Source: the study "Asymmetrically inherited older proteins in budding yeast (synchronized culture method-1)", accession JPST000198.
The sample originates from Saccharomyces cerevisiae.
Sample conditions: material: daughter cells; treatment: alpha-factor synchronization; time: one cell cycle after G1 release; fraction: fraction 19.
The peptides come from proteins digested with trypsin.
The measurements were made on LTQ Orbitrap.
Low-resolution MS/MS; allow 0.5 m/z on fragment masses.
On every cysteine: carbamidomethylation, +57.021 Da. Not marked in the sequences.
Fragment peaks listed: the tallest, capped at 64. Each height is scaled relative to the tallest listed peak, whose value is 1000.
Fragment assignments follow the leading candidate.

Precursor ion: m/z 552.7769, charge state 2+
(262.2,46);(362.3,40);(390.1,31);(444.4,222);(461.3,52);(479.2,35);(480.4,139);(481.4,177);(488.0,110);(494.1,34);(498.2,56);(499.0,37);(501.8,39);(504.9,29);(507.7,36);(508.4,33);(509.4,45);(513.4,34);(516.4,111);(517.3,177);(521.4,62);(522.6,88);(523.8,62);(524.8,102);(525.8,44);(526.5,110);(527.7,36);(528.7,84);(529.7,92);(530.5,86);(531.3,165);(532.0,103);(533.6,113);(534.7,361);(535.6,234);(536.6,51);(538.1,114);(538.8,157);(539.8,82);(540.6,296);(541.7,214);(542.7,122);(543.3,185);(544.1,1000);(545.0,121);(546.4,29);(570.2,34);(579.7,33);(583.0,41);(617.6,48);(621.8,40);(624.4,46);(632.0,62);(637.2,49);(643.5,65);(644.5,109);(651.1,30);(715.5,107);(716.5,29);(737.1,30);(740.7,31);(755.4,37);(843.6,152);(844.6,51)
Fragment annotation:
y4	481.4
y5 +Y	644.5
y6 +A	715.5
y7 +Q	843.6
b2 +CT	262.2
b3 +Q	390.1
b4 +A	461.3
b5 +Y	624.4
a3	362.3
p-H2O++	544.1
y6 isotope	716.5
y7 isotope	844.6
Interpretation: CTQAYLNTK[Label:13C(6)]
Chance of being right: 0.95
Modified residues: a heavy SILAC label on K9
Elemental formula: C40[13C]6H75N13O16S
Precursor mass error: +1.4 ppm
From protein: Nucleolar complex protein 2 (NOC2, P39744)
Location: 549-557
Precursor neutral mass: 1103.539 Da